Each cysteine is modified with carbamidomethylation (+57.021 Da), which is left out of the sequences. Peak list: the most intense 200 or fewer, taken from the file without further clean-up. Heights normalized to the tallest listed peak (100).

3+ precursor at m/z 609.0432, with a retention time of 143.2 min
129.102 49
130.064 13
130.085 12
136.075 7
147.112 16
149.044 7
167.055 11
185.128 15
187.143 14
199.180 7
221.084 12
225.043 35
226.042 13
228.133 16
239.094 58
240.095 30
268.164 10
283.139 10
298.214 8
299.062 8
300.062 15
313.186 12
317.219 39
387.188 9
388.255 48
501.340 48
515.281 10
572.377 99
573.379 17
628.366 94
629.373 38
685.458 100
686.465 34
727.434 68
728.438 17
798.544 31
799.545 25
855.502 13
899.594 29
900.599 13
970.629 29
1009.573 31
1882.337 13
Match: KLSEGIVQATLLALAGLK, probability 99%
PTMs: none; Chemical formula: C83H149N21O24; Precursor mass error: -0.4 ppm; Cleavages seen: 12 of 17; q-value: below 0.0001; Precursor neutral mass: 1824.108 Da; Order taken from the database: K1-G5, G16-L17
Identified fragments:
y1	147.112
y3	317.219
y4	388.255
y5	501.340
y6	572.377
y7	685.458
y8	798.544
y9	899.594
y10	970.629
b5	515.281
b6	628.366
b7	727.434
b8	855.502
y1-H2O	129.102
y1-NH3	130.085
b10-H2O	1009.573
internal-LA	185.128
internal-VQ	228.133
internal-LLA	298.214
internal-ALAG	313.186
internal-LSEG	387.188
y6 M+1	573.379
b6 M+1	629.373
y7 M+1	686.465
b7 M+1	728.438
y8 M+1	799.545
y9 M+1	900.599

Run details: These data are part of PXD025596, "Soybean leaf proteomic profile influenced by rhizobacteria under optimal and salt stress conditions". The biological source of the sample is Glycine max. Experimental condition: material: leaf; setting: growth chamber, vermiculite; time: 28 days after planting. Proteins were digested with trypsin. The peptides were measured on Q Exactive HF.